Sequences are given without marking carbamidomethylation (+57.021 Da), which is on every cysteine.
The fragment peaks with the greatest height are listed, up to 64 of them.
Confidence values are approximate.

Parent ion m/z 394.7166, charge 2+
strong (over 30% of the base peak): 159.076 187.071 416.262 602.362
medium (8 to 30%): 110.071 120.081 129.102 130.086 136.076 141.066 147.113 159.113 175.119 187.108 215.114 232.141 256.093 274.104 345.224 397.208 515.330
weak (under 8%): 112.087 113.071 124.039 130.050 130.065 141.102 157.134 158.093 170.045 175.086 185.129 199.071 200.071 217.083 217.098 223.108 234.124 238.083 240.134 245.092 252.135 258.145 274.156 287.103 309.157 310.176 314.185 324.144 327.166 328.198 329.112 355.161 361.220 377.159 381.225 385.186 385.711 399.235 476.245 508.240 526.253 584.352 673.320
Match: GESVAIGR (confidence 99%)
PTMs: none; Formula: C32H57N11O12; Mass error: -0.2 ppm; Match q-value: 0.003; Residues whose order the peaks leave open: G1-E2
Peak labels: 112.087 (Imm-R-NH3), 157.134 (int AI-CO), 158.093 (y(1)-NH3), 159.076 (a(2)), 159.113 (int SV-CO), 175.119 (y(1)), 185.129 (int AI), 187.071 (b(2)), 187.108 (int SV), 199.071 (int ES-H2O), 215.114 (y(2)-NH3), 217.083 (int ES), 232.141 (y(2)), 240.134 (int SVA-H2O), 256.093 (b(3)-H2O), 258.145 (int SVA), 274.104 (b(3)), 328.198 (y(3)-NH3), 345.224 (y(3)), 355.161 (b(4)-H2O), 385.711 (parent-H2O^2+), 399.235 (y(4)-NH3), 416.262 (y(4)), 515.330 (y(5)), 584.352 (y(6)-H2O), 602.362 (y(6))

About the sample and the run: Digestion was done with trypsin. The spectra come from Orbitrap Exploris 480, and fragmentation was by HCD.